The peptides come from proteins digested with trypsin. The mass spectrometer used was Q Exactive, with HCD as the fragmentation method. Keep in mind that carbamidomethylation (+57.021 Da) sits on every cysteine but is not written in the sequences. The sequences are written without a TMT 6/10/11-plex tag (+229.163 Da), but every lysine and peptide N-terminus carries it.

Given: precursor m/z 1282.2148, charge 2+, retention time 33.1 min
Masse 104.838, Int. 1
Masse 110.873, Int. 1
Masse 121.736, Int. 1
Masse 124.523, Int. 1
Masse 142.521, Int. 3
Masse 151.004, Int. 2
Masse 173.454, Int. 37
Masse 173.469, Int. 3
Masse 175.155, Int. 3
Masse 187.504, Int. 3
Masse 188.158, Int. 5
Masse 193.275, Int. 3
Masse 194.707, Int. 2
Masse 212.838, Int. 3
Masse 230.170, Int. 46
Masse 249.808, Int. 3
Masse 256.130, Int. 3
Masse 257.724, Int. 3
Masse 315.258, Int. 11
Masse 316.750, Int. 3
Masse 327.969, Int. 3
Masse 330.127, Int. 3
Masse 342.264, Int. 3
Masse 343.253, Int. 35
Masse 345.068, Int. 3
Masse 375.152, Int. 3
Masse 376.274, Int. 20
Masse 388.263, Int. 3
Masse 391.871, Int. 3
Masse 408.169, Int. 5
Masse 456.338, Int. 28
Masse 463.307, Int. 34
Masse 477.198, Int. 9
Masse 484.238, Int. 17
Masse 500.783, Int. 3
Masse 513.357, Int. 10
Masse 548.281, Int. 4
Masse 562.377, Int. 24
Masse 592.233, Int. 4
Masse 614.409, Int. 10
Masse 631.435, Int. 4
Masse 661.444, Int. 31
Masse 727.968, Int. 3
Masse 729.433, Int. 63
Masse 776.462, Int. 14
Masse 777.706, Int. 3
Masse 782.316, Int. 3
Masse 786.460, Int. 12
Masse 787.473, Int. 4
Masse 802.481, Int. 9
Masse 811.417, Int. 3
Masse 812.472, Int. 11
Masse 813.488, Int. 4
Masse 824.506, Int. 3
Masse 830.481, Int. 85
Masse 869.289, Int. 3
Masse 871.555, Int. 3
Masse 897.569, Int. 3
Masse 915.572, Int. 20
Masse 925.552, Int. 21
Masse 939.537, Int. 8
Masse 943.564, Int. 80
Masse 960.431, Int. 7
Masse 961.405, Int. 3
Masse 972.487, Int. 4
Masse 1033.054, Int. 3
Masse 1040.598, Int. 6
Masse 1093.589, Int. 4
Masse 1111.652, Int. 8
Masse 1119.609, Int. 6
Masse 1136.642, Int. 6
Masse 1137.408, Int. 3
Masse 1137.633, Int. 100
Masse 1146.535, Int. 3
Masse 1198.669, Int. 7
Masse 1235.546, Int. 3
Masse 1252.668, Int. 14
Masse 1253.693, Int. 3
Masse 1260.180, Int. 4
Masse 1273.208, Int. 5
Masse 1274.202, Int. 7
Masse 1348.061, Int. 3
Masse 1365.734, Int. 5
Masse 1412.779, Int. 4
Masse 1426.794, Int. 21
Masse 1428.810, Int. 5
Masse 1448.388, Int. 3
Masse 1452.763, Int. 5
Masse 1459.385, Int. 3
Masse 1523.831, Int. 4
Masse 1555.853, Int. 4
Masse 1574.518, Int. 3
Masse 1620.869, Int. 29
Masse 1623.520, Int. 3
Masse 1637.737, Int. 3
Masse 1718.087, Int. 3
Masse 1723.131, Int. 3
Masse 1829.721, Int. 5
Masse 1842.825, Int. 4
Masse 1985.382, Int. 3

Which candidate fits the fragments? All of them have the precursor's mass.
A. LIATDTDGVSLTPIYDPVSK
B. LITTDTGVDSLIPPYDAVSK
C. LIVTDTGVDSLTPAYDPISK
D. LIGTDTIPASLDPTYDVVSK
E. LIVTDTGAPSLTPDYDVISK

D (LIGTDTIPASLDPTYDVVSK).

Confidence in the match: 0.99
Annotated peaks:
* 230.170 = intact tag
* 256.130 = int(PAS)
* 315.258 = a1
* 343.253 = b1
* 375.152 = int(GTDT)
* 376.274 = y1
* 456.338 = b2
* 463.307 = y2
* 477.198 = int(DPTY)
* 484.238 = int(PASLD)
* 513.357 = b3
* 562.377 = y3
* 614.409 = b4
* 661.444 = y4
* 729.433 = b5
* 776.462 = y5
* 802.481 = a6
* 812.472 = b6-H2O
* 830.481 = b6
* 915.572 = a7
* 925.552 = b7-H2O
* 939.537 = y6
* 943.564 = b7
* 1040.598 = b8
* 1111.652 = b9
* 1119.609 = y8-H2O
* 1137.633 = y8
* 1198.669 = b10
* 1252.668 = y9
* 1273.208 = prec-H2O++
* 1365.734 = y10
* 1426.794 = b12
* 1452.763 = y11
* 1523.831 = b13
* 1620.869 = y13